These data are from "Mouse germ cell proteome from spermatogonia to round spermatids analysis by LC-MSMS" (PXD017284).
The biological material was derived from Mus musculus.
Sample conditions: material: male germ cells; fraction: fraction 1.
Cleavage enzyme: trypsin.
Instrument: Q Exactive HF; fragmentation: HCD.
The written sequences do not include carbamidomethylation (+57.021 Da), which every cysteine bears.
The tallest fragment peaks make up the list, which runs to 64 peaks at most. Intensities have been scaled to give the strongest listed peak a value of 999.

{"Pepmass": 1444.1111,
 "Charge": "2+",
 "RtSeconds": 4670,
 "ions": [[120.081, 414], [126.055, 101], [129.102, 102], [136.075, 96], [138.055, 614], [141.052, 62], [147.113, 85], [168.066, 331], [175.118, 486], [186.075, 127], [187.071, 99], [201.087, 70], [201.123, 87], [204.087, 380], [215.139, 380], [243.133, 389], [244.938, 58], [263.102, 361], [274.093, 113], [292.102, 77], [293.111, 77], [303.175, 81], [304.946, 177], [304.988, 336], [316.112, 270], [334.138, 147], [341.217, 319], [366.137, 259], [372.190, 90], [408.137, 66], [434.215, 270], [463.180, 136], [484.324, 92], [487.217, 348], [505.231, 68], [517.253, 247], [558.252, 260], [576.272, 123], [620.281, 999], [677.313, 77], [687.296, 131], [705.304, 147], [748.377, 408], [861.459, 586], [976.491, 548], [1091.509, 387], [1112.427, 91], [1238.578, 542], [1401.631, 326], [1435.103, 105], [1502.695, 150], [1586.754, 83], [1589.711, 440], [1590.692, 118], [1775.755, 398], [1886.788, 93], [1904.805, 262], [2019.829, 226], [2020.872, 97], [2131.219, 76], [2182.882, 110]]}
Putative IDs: {"ELFDAEYDEGESTYFDDLKGEMQR": "near certain, 99%"}
Mods: none
Precursor mass error: -3.5 ppm
Intensity explained: 72%
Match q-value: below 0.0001
Organism: Mus musculus
Measured neutral mass: 2886.208 Da
Residues whose order the peaks leave open: E1-L2, F3-D4, G10-E11, G20-E21
Labelled peaks: y1 (175.118) | y2 (303.175) | y3 (434.215) | y5 (620.281) | y6 (748.377) | y7 (861.459) | y8 (976.491) | y9 (1091.509) | y10 (1238.578) | y11 (1401.631) | y12 (1502.695) | y13 (1589.711) | y15 (1775.755) | y16 (1904.805) | y17 (2019.829) | y18 (2182.882) | b2 (243.133) | b4 (505.231) | b5 (576.272) | b6 (705.304) | b9 (1112.427) | y16-H2O (1886.788) | b3-H2O (372.190) | b4-H2O (487.217) | b5-H2O (558.252) | b6-H2O (687.296) | a2 (215.139) | a6 (677.313) | p-H2O²⁺ (1435.103) | int DA (187.071) | int AE (201.087) | int FD (263.102) | int EY (293.111) | int DAE (316.112) | int FDA (334.138) | int EYD (408.137) | int FDAE (463.180) | F immonium (120.081) | Y immonium (136.075)